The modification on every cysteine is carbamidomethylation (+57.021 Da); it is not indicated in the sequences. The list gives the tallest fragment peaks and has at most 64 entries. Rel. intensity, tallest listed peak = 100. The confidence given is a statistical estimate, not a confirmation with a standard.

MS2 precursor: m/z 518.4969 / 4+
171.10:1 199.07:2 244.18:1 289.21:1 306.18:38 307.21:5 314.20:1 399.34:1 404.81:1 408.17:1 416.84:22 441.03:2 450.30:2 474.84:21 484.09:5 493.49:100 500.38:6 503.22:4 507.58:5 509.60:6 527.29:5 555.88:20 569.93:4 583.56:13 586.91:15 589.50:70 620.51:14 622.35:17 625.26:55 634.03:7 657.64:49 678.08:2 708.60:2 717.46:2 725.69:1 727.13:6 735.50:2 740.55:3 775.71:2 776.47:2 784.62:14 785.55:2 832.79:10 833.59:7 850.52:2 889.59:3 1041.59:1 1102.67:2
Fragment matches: 306.18: y2, 622.35: y5, 832.79: y7, 416.84: y7^2+, 586.91: y15^3+, 625.26: y16^3+, 657.64: y17^3+, 500.38: b5, 1102.67: b10, 620.51: b11^2+, 589.50: b16^3+, 507.58: b9-H2O^2+, 583.56: b16-H2O^3+
First choice: TPDGEFRDIAHPINSDMR - firm, 99%
Modified residues: none
Molecular formula: C87H135N27O30S
Precursor error: -0.2 ppm
Backbone bonds with an ion: 8 of 17
Source protein: Putative septation protein SpoVG (spoVG, A6QEF1)
Measured neutral mass: 2069.958 Da
Residues the ladder does not order: G4-E5, F6-A10, P12-I13, N14-D16, M17-R18

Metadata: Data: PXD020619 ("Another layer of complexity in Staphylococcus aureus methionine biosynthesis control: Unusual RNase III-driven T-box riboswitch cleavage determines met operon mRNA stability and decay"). Species of origin: Staphylococcus aureus subsp. aureus str. Newman. Sample details: strain: Newman; material: cells; medium: chemically defined medium without methionine; treatment: methionine addition after methionine deprivation; dose: 10 mM methionine. Digestion enzyme: trypsin. The fragment scans are low resolution (about ±0.5 m/z).